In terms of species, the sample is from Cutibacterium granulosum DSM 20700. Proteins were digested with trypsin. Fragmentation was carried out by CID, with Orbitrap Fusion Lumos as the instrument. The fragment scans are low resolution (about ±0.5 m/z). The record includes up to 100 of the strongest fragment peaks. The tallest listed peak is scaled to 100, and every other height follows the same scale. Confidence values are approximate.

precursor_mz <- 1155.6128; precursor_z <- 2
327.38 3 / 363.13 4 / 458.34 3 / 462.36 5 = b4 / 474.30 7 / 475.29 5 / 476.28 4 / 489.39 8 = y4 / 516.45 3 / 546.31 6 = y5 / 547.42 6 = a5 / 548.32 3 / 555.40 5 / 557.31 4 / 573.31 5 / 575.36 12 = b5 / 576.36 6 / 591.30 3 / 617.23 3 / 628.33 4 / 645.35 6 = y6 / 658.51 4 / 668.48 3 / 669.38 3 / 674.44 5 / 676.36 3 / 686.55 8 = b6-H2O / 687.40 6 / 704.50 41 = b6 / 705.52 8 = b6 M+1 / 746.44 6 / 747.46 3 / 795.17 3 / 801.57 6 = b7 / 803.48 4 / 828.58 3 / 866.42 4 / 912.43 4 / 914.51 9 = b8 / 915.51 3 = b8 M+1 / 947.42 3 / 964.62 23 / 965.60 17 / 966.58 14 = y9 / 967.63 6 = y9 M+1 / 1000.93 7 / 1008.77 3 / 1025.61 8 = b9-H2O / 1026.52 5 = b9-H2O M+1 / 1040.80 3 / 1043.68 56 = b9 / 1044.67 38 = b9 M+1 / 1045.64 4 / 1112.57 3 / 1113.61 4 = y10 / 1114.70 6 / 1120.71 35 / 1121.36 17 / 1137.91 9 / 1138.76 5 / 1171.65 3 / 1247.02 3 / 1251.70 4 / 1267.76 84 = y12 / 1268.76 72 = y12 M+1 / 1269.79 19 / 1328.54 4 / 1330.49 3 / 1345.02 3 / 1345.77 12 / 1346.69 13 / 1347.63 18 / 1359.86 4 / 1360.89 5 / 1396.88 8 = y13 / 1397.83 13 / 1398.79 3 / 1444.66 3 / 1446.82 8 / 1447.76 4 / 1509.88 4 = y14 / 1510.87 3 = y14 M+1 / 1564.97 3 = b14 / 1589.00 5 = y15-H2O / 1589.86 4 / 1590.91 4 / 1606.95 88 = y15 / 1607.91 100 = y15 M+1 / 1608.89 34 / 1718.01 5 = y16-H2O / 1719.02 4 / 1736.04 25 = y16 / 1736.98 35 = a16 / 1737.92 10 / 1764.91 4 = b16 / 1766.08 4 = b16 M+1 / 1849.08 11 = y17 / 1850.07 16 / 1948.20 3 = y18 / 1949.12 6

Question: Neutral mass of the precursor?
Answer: Taking the proton mass 1.00728 off the m/z and then multiplying by 2 gives 2309.211 Da.

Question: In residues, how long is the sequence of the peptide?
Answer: Number of residues: 21.

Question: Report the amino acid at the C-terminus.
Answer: It is arginine (R).

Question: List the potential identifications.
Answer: SKFVIEPLEPGFGYTVGNSLR, 99%

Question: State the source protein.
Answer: DNA-directed RNA polymerase subunit alpha (rpoA, U1ETJ2), residues 19 to 39.

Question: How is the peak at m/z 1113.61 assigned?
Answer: Identity of m/z 1113.61: y10 - the last 10 residues (FGYTVGNSLR), charge 1+.

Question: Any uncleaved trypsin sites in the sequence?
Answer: Cleavage did not occur after K2; the total is 1.

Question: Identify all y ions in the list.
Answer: y4, y5, y6, y9, y10, y12, y13, y14, y15, y16, y17 and y18.